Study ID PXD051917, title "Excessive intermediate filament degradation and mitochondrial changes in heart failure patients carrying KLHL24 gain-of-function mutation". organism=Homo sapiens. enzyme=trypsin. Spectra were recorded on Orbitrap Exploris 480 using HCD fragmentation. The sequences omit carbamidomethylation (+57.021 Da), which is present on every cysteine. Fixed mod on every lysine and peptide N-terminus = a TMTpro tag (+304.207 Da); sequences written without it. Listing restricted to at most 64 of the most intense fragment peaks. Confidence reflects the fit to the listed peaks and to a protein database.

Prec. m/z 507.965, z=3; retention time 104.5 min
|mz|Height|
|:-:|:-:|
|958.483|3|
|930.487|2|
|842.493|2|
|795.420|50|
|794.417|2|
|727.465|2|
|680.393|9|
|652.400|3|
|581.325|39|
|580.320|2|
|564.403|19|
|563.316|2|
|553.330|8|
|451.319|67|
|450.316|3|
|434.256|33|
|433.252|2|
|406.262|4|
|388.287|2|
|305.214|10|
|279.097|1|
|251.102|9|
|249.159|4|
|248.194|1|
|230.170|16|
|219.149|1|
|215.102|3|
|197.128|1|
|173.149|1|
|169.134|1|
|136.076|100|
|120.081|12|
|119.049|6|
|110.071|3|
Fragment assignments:
- imm. Y, 136.076
- y1, 451.319
- b4, 795.420
- b2, 581.325
- b1, 434.256
- y2, 564.403
- imm. F, 120.081
- intact tag, 305.214
- int DY-28, 251.102
- b3, 680.393
- a2, 553.330
- a1, 406.262
- b5, 958.483
- int VD, 215.102
- a3, 652.400
- a5, 930.487
- y4, 842.493
- b2-18, 563.316
- y3, 727.465
- int DY, 279.097
Peptide call: EFVDYLK 0.98
Calculated monoisotopic mass: 1520.8736 Da
Share of listed intensity explained: 89%
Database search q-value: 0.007